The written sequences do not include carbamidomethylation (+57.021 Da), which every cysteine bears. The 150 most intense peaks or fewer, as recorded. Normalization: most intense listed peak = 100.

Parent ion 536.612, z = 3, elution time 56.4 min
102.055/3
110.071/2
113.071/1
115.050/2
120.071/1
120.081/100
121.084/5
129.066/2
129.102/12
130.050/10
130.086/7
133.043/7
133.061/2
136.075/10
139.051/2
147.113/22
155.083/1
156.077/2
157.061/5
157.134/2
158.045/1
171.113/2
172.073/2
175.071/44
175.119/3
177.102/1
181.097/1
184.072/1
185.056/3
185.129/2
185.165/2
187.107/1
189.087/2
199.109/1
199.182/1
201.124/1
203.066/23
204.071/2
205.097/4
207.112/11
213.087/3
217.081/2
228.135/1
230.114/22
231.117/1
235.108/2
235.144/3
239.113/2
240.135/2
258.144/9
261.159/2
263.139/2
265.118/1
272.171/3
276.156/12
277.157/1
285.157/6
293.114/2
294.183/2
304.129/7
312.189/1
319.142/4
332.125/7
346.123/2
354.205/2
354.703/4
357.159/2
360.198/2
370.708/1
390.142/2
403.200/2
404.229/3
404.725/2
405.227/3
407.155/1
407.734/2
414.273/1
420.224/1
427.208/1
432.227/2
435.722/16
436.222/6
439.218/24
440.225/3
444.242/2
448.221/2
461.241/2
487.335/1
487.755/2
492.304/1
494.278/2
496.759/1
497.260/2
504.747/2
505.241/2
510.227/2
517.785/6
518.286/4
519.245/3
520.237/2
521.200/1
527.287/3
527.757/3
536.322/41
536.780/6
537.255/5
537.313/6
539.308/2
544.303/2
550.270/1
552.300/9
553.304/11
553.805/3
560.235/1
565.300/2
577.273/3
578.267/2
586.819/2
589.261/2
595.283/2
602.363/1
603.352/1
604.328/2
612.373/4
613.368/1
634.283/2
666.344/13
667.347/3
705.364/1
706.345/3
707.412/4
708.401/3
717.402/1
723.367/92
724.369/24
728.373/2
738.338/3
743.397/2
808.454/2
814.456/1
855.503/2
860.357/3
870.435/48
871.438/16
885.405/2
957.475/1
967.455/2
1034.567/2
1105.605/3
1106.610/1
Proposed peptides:
1) THDKAVAPTLAICPN	0.99
Chemical formula: C69H114N20O22S
Monoisotopic mass: 1606.8137 Da
Matched intensity: 23%
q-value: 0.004
Neutral mass: 1606.814 Da
Termini: one end was not made by the enzyme
Ions assigned:
imm(H) 110.071
y1-H2O 115.050
imm(C(cam)) 133.043
y1 133.061
y2-NH3 213.087
y2 230.114
y2 M+1 231.117
b2 239.113
int(PTL-H2O) 294.183
int(PTL) 312.189
y3 390.142
b9 2+ 461.241
b10 2+ 517.785
b10 2+ M+1 518.286
b11-H2O 2+ 544.303
b11 2+ 553.304
b11 2+ M+1 553.805
b7-H2O 705.364
b7-NH3 706.345
b7 723.367
b7 M+1 724.369
b10 1034.567
b11 1105.605
b11 M+1 1106.610

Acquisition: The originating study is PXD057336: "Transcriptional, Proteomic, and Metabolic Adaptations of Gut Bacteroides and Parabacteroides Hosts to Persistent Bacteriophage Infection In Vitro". The proteins had been digested by trypsin. Recorded with HCD fragmentation (instrument: Orbitrap Exploris 480).